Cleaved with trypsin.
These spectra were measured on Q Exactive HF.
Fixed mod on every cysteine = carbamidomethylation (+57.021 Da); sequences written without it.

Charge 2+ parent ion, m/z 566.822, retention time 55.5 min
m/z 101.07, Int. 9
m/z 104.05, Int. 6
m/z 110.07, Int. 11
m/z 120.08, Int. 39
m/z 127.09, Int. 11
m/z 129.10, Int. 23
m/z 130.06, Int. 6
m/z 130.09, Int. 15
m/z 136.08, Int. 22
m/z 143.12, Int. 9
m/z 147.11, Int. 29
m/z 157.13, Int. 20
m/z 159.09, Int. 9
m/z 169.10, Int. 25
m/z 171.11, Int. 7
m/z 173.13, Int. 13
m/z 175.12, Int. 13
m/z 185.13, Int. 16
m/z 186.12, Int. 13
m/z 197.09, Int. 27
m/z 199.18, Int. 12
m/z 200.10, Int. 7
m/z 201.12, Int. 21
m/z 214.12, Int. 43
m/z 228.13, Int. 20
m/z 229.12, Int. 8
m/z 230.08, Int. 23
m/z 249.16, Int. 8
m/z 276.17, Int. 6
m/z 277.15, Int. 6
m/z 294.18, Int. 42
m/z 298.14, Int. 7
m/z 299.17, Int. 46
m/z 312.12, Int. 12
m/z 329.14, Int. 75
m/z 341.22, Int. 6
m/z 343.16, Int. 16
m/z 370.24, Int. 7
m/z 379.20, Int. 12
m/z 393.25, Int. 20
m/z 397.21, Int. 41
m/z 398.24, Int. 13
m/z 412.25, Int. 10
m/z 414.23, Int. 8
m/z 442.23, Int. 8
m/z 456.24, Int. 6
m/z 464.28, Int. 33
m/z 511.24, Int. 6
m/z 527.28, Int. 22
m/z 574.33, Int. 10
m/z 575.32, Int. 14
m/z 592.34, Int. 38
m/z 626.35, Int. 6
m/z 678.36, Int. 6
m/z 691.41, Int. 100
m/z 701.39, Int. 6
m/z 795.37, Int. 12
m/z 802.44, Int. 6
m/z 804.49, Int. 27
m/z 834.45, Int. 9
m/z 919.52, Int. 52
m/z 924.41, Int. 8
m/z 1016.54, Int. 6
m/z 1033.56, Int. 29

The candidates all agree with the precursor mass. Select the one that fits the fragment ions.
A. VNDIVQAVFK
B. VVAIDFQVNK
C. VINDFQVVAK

Answer: A

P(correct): 0.99
Explained peaks: 101.07 (immonium Q), 120.08 (immonium F), 129.10 (y1-H2O), 130.09 (y1-NH3), 143.12 (int. AV-CO), 147.11 (y1), 171.11 (int. AV), 186.12 (a2), 197.09 (b2-NH3), 200.10 (int. QA), 201.12 (int. DI-CO), 214.12 (b2), 228.13 (int. VQ), 229.12 (int. DI), 230.08 (int. ND), 276.17 (y2-H2O), 277.15 (y2-NH3), 294.18 (y2), 299.17 (int. VQA), 312.12 (b3-NH3), 329.14 (b3), 341.22 (int. IVQ), 343.16 (int. NDI), 393.25 (y3), 398.24 (int. VQAV), 412.25 (int. IVQA), 414.23 (a4), 442.23 (b4), 456.24 (int. DIVQ), 464.28 (y4), 575.32 (y5-NH3), 592.34 (y5), 691.41 (y6), 804.49 (y7), 919.52 (y8), 1016.54 (y9-NH3), 1033.56 (y9)